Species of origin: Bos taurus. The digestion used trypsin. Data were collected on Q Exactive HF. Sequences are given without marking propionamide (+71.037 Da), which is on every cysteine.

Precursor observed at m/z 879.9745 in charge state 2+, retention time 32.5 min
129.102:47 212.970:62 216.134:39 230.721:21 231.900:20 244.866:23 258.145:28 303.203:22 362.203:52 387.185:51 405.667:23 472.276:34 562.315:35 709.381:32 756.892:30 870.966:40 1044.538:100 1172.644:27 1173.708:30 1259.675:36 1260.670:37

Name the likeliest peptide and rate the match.
TGVELSKPTHFTVNTK
Probability: 99%
Also possible: none found

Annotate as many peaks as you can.
y1-H2O (129.102), int. SK (216.134), b3 (258.145), y3 (362.203), b4 (387.185), y5 (562.315), y6 (709.381), precursor-H2O++ (870.966), y9 (1044.538), y10 (1172.644), y11 (1259.675), y11 iso1 (1260.670)

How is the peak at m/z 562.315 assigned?
m/z: 562.315 | Ion: y5 | Description: the last 5 residues (TVNTK), charge 1+

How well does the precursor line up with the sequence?
Theory gives m/z 879.9729; the error is then +1.8 ppm.

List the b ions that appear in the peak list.
b3 and b4.